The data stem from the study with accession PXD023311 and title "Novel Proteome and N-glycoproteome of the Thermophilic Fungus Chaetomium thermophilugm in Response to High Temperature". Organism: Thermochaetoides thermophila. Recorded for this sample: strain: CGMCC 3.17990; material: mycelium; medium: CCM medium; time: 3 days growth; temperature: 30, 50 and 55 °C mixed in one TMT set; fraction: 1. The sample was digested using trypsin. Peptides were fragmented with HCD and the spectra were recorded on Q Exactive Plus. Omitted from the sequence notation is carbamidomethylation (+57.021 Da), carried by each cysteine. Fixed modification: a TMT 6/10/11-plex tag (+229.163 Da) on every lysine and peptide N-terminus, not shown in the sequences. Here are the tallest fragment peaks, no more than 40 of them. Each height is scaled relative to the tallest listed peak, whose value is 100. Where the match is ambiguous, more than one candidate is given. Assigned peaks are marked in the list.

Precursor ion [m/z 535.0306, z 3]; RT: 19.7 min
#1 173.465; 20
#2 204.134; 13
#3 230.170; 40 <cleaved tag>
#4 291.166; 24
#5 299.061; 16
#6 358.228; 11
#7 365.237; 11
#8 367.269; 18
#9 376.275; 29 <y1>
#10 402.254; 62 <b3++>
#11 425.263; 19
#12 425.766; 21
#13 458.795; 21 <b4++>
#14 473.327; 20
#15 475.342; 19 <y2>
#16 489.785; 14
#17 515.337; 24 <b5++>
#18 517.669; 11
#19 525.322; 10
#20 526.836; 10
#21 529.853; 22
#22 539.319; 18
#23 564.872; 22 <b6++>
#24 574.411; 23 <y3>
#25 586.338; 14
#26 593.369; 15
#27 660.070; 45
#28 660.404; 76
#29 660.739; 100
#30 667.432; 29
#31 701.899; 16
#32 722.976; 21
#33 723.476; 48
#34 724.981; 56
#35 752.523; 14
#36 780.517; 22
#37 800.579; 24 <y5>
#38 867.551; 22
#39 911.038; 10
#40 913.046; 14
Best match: TKDLIVVK (confidence 0.99)
Chemical formula: C66[13C]12H138N13[15N]3O18
Theoretical neutral mass: 1602.0689 Da
Mass error: +0.7 ppm
Matched intensity: 26%
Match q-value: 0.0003
Precursor neutral mass: 1602.070 Da